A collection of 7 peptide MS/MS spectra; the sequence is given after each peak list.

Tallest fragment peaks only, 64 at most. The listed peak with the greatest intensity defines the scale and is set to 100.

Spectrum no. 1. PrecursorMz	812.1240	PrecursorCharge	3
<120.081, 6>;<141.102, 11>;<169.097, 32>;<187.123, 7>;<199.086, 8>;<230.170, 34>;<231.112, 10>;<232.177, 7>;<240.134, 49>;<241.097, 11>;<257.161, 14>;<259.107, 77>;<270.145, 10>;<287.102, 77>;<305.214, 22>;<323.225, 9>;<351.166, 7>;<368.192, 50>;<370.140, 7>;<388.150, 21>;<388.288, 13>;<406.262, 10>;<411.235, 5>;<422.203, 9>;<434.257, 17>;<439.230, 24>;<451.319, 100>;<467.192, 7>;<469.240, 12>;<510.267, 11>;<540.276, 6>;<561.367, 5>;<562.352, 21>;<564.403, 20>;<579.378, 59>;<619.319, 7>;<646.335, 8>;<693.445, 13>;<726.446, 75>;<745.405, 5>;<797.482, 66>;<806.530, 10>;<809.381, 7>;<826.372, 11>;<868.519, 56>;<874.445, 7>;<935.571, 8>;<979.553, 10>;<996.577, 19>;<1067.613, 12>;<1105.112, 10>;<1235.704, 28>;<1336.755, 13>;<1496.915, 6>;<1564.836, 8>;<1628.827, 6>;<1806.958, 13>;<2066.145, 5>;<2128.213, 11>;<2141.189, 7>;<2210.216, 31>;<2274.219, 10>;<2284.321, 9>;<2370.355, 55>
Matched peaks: 451.319 y1, 305.214 whole tag, 564.403 y2, 434.257 b1, 1806.958 b10-CH4SO, 693.445 y3, 806.530 y4, 406.262 a1, 646.335 b3-CH4SO, 935.571 y5, 1564.836 b8-CH4SO, 874.445 b5-CH4SO, 1496.915 y7, 1628.827 b8, 745.405 b4-CH4SO
Best candidate: (tmtpro)-EM(ox)EVEK(tmtpro)EELELK(tmtpro)
Conf.: 90%
Molecular formula: C88[13C]21H183N17[15N]6O35S
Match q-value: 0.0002

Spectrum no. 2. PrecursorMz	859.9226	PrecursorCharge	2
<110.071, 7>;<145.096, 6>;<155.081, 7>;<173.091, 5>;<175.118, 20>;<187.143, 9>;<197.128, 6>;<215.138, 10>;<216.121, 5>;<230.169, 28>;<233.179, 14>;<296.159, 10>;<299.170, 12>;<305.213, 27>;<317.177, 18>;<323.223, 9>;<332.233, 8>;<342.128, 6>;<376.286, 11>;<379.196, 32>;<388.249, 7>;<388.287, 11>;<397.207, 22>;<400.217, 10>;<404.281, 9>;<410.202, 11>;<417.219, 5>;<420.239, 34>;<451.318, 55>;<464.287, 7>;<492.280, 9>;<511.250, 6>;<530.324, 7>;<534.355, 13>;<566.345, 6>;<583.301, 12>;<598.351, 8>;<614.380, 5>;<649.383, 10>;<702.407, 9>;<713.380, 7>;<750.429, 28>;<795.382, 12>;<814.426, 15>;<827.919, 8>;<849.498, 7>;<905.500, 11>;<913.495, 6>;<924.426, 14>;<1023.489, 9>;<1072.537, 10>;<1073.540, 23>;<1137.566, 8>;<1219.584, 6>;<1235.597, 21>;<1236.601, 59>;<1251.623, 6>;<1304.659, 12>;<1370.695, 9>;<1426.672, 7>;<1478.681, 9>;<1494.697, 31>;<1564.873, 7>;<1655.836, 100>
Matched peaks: 420.239 b1, 305.213 whole tag, 1235.597 y10-CH4SO, 175.118 y1, 924.426 b5, 583.301 b2, 795.382 b4, 1072.537 y9-CH4SO, 1023.489 b6, 827.919 parent-CH4SO^2
Best candidate: (tmtpro)-DYPDEVINFM(ox)R
Conf.: 90%
Molecular formula: C70[13C]7H116N16[15N]2O24S
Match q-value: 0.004

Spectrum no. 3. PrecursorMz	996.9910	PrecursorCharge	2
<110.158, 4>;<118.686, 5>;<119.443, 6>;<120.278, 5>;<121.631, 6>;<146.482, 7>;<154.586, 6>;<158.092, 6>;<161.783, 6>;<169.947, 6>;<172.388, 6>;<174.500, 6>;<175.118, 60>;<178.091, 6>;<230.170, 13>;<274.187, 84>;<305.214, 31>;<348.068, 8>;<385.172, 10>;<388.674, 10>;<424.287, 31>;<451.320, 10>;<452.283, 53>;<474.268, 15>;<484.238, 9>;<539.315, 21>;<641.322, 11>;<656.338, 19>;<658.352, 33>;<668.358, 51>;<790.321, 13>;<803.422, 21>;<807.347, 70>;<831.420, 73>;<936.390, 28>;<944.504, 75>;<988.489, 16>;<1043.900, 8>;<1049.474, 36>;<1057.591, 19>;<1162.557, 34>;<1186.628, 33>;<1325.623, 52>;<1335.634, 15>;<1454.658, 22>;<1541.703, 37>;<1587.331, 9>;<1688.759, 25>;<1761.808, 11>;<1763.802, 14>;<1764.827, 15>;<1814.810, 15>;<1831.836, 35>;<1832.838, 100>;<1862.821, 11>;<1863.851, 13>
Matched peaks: 274.187 y2, 944.504 b5, 831.420 b4, 807.347 y7, 175.118 y1, 452.283 b1, 1325.623 y11, 668.358 b3, 1541.703 y13, 1049.474 y9, 1162.557 y10, 1186.628 b7, 658.352 y6, 424.287 a1, 305.214 whole tag, 936.390 y8, 1454.658 y12, 539.315 b2, 803.422 a4, 1057.591 b6, 1335.634 b8, 474.268 y4, 790.321 y7-NH3, 641.322 y6-NH3, 385.172 int. PSAE, 484.238 int. PSAEV, 158.092 y1-NH3
Best candidate: [+304.2071]-FSEYLLEC[+45.9877]PSAEVR
Conf.: 90%

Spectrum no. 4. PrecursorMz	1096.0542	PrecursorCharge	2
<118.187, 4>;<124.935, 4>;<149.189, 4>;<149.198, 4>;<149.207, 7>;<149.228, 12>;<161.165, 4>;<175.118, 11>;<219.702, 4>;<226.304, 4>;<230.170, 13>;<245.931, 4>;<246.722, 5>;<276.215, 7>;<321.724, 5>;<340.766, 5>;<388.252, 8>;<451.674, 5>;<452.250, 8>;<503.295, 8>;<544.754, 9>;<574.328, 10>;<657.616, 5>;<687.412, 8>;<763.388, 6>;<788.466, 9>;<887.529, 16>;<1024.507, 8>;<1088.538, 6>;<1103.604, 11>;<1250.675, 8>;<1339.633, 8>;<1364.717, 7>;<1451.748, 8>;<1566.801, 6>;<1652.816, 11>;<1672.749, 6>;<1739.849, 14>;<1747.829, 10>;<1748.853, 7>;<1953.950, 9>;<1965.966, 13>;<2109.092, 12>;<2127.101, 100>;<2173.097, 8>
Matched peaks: 887.529 y9, 1739.849 y17, 1103.604 y11, 1652.816 y16, 175.118 y1, 574.328 y6, 788.466 y8, 1451.748 y14, 687.412 y7, 1250.675 y12, 1024.507 b7-CH4SO, 503.295 y5, 452.250 b1, 1364.717 y13, 763.388 b5-CH4SO
Best candidate: (tmtpro)-M(ox)SSNSNFSEVTLAGLASR
Conf.: 99%
Molecular formula: C85[13C]7H152N24[15N]2O33S
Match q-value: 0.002

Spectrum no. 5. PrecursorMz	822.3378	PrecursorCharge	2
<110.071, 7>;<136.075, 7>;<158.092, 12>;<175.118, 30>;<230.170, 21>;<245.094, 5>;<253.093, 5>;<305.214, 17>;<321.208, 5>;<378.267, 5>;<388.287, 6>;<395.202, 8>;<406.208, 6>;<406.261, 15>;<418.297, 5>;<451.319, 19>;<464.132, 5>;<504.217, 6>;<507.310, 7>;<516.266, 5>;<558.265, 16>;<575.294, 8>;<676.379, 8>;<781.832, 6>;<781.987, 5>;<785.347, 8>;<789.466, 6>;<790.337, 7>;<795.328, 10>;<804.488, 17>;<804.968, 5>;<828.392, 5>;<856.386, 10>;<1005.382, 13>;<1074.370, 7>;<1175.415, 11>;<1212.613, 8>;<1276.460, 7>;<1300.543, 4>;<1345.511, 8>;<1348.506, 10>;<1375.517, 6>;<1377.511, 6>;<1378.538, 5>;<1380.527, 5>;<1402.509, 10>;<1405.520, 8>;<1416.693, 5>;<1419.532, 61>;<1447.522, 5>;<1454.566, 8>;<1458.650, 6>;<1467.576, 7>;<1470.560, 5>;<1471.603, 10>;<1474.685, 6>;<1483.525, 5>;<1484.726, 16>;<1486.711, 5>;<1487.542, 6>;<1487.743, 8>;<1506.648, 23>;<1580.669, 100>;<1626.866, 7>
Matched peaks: 175.118 y1, 305.214 whole tag, 406.261 b1, 1005.382 b6, 158.092 y1-NH3, 856.386 b5, 795.328 y7-CH4SO, 575.294 y5-CH4SO, 785.347 b4, 395.202 y3, 136.075 immonium Y, 507.310 b2, 790.337 parent-CH4SO^2, 378.267 a1, 828.392 a5
Best candidate: [+304.2071]-TTC[+45.9877]EAC[+45.9877]PM[+15.9949]GYR
Conf.: 90%

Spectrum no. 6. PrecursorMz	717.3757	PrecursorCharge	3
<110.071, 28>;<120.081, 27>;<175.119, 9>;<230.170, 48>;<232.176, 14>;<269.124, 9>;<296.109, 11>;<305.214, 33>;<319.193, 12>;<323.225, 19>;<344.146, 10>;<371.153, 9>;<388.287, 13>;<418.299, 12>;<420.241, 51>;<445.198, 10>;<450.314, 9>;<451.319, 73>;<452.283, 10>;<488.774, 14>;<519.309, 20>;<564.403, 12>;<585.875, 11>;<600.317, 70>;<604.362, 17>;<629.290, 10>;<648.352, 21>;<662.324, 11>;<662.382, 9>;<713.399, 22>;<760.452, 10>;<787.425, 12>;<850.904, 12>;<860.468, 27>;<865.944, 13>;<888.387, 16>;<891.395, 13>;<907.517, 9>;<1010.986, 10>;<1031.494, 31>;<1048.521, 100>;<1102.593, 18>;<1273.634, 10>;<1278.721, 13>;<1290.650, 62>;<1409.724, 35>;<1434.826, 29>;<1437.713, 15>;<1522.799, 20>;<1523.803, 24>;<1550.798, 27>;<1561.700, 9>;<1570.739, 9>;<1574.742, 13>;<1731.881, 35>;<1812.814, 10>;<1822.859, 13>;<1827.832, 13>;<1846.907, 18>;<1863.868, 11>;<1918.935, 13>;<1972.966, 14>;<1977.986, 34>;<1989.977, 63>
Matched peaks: 1048.521 b6, 451.319 y1, 600.317 y2, 1290.650 b8, 420.241 b1, 1409.724 a9, 305.214 whole tag, 1031.494 b6-NH3, 860.468 y4, 120.081 immonium F, 1550.798 b10, 1523.803 a10 M+1, 713.399 y3, 648.352 b3, 1522.799 a10, 519.309 b2, 1102.593 y6, 1437.713 b9, 865.944 y11^2, 787.425 b4-NH3
Best candidate: [+304.2071]-DVEREDIEFIC[+45.9877]K[+304.2071]
Conf.: 90%

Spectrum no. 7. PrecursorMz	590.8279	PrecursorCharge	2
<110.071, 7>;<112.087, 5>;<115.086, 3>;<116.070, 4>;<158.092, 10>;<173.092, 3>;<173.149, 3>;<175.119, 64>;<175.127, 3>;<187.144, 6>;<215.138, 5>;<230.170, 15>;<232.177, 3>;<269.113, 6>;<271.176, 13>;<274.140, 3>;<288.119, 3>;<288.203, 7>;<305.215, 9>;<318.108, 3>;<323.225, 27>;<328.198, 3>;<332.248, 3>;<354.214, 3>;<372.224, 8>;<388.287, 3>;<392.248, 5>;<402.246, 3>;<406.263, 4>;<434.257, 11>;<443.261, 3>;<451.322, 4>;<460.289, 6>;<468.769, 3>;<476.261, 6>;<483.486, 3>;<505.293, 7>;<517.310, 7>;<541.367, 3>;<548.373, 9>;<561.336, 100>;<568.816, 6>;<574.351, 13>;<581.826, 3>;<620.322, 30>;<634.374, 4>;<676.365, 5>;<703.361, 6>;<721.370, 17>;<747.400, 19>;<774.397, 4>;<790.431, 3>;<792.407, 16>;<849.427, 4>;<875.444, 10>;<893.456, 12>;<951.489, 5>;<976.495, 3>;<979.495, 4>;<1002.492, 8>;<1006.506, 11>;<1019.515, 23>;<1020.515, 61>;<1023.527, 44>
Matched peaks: 561.336 y5, 175.119 y1, 620.322 b3, 747.400 y7, 721.370 b4, 792.407 b5, 271.176 y2-NH3, 893.456 b6, 434.257 b1, 875.444 b6-H2O, 158.092 y1-NH3, 305.215 whole tag, 372.224 y3-NH3, 288.203 y2, 505.293 b2, 460.289 y4, 187.144 int. TL-CO, 703.361 b4-H2O, 676.365 y6, 215.138 int. TL, 112.087 immonium R-NH3, 774.397 b5-H2O, 406.263 a1, 443.261 y4-NH3, 288.119 int. ADT, 581.826 parent-H2O^2, 173.092 int. TA, 274.140 int. TAT
Best candidate: (tmtpro)-EADTATLR
Conf.: 99%
Molecular formula: C43[13C]7H86N12[15N]2O18
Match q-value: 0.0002

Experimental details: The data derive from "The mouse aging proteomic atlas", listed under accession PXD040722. Sample source (organism): Mus musculus. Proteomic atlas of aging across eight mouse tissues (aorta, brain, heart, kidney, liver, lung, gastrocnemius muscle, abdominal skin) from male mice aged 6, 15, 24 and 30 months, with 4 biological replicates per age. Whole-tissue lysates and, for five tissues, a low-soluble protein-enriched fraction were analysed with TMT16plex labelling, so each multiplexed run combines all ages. Protease: trypsin. The mass spectrometer was Orbitrap Fusion Lumos.